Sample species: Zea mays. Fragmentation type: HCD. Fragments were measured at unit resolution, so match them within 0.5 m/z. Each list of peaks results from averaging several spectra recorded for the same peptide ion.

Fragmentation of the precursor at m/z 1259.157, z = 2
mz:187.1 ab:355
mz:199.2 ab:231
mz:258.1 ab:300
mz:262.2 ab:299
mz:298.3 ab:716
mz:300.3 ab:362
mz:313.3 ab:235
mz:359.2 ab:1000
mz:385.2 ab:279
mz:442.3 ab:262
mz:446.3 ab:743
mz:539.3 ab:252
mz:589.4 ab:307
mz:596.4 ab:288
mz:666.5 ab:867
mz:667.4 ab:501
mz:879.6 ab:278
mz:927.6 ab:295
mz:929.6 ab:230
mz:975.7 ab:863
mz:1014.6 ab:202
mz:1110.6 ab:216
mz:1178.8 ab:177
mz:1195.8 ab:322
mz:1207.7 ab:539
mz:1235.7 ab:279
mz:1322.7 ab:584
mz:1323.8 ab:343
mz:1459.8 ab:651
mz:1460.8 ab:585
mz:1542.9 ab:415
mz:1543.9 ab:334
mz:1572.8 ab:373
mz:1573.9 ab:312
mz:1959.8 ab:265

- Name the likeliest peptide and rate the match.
  ALLFLGSGSVIHSMEPLVGYSPDK (prob. 99%)

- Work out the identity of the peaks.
  y2 262.2, y3 359.2, y4 446.3, y6 666.5, y9 975.7, y11 1235.7, y12 1322.7, y13 1459.8, y14 1572.8, y21++ 1110.6, b3 298.3, b12 1195.8, b15 1542.9, b10-H2O 927.6, b12-NH3 1178.8, y12 13C 1323.8, y13 13C 1460.8, b15 13C 1543.9, y14 13C 1573.9

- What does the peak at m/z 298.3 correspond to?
  You are looking at b3 at m/z 298.3, which corresponds to the first 3 residues (ALL), charge 1+.